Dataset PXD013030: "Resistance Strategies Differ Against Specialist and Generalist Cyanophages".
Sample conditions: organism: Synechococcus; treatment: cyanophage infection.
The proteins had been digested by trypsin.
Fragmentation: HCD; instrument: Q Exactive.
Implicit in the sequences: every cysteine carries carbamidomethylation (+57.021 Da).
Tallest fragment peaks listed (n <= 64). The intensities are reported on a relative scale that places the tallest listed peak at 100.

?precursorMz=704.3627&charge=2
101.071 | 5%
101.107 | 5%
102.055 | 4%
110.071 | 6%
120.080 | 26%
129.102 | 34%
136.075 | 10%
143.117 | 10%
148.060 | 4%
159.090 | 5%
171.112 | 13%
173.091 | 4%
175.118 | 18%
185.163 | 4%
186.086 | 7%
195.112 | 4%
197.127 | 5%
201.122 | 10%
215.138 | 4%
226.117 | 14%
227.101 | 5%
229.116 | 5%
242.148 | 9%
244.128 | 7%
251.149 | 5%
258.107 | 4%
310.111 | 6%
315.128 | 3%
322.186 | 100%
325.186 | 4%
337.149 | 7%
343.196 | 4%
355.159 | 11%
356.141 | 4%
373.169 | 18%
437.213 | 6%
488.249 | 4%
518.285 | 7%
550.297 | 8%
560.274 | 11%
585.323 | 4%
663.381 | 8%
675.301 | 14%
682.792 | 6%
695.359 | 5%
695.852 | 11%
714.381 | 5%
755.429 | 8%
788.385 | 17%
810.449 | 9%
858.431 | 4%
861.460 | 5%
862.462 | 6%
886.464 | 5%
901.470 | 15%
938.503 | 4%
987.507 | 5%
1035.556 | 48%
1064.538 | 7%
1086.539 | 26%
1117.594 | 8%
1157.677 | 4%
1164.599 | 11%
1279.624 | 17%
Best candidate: KN(deam)EPQFLLDFR
Assignment confidence: 99%
Modifications: deamidation on N2 | Molecular formula: C65H98N16O19 | Share of listed intensity explained: 60% | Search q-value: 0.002 | Observed mass: 1406.711 Da | Stretches of unproven order: none
Peak assignments: imm(Q) (101.071), a1 (101.107), imm(E) (102.055), imm(F) (120.080), y1 (175.118), internal LD-CO (201.122), b2-H2O (226.117), b2-NH3 (227.101), internal LD (229.116), b2 (244.128), y2 (322.186), b3-H2O (355.159), b3-NH3 (356.141), b3 (373.169), y3 (437.213), y8²⁺ (518.285), y4 (550.297), y5 (663.381), precursor-H2O²⁺ (695.359), precursor-NH3²⁺ (695.852), internal PQFLLD (714.381), y6 (810.449), b7 (858.431), y7 (938.503), y8 (1035.556), b9 (1086.539), y9 (1164.599), y10 (1279.624)